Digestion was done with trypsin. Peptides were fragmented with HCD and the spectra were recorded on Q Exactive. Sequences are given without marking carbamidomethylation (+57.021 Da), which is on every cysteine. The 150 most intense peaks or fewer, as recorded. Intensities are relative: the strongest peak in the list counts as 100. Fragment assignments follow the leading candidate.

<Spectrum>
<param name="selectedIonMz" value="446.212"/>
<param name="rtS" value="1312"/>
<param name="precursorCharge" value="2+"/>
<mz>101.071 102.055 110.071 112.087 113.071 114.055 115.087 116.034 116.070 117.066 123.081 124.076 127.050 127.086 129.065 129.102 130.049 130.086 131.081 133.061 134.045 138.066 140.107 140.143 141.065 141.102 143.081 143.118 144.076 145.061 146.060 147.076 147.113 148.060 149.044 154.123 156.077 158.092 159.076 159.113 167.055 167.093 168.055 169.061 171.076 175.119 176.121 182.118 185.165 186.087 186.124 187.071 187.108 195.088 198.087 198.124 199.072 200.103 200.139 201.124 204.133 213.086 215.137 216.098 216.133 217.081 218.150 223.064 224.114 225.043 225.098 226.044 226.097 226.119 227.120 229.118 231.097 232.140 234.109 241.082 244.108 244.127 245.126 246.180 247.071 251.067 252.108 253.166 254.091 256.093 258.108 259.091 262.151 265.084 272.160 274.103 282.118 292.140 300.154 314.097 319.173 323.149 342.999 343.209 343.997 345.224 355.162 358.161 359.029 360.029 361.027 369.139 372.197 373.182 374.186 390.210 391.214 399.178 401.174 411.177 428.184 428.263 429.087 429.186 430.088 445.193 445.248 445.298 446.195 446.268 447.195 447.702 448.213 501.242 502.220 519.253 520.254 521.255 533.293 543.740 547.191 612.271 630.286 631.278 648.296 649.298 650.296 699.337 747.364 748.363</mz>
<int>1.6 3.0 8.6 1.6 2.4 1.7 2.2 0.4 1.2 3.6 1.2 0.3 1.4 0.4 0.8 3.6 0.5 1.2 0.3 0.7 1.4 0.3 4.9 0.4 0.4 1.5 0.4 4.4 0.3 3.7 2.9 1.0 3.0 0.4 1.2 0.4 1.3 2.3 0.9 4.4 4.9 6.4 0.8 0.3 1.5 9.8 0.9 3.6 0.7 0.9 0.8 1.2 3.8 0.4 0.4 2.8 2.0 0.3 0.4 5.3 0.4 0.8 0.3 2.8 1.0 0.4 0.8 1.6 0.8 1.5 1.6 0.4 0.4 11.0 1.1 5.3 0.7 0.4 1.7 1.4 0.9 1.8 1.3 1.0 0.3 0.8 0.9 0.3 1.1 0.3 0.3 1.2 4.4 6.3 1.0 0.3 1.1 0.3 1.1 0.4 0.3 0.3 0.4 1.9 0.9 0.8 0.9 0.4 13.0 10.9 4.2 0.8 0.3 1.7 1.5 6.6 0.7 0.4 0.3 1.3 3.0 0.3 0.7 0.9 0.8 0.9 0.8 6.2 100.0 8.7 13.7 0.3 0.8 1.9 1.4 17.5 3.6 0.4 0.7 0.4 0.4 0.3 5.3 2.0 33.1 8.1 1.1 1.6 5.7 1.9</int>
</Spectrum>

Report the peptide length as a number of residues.
It has 8 residues.

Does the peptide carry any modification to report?
Yes, it has deamidation on Q4.

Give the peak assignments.
648.296 y5, 519.253 y4, 226.119 b3-H2O, 175.119 y1, 649.298 y5 M+1, 390.210 y3, 747.364 y6, 229.118 int(VQ(deam)), 201.124 int(VQ(deam)-CO), 630.286 y5-H2O, 262.151 y2, 159.113 int(SV-CO), 187.108 int(SV), 145.061 b2, 520.254 y4 M+1, 117.066 a2, 102.055 Imm-E, 216.098 int(QS), 158.092 y1-NH3, 501.242 y4-H2O, 748.363 y6 M+1, 244.127 b3, 373.182 y3-NH3, 101.071 Imm-Q, 112.087 Imm-R-NH3, 502.220 b5, 241.082 int(Q(deam)E-H2O), 127.050 b2-H2O, 245.126 y2-NH3, 259.091 int(Q(deam)E), 227.120 b3-H2O M+1, 650.296 y5 M+2, 216.133 a3, 176.121 y1 M+1, 445.193 int(SVQ(deam)E), 355.162 b4-H2O, 391.214 y3 M+1, 231.097 int(Q(deam)E-CO), 198.087 int(QS-H2O), 358.161 int(VQ(deam)E), 521.255 y4 M+2, 258.108 int(EQ), 372.197 y3-H2O

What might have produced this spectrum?
GSVQ(deam)EQSR
Certainty: firm

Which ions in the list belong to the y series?
y1, y2, y3, y4, y5 and y6.